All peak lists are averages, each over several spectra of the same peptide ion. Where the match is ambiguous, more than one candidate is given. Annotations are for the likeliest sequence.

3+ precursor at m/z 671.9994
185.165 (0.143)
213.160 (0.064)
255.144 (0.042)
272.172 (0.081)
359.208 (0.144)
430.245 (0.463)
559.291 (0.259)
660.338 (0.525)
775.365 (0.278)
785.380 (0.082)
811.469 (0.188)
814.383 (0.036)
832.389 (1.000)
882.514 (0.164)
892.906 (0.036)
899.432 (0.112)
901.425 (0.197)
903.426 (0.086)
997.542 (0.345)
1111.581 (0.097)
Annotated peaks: a2 (185.17), b2 (213.16), y2-NH3 (255.14), y2 (272.17), y3 (359.21), y4 (430.25), y5 (559.29), y6 (660.34), y7 (775.37), b7 (811.47), y8-H2O (814.38), y8 (832.39), b8 (882.51), y17-NH3^2 (892.91), y17^2 (901.43), y9 (903.43), b9 (997.54), b10 (1111.58)
Top candidate: VLEERLAADNAGDTEASPR
Reliability: 99%
Other candidates: none close
Mods: none
Formula: C82H136N26O33
Explained intensity: 96%
Residues the ladder does not order: V1-L2, E3-A7, P18-R19

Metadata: The sample comes from Zea mays. Fragmentation: CID.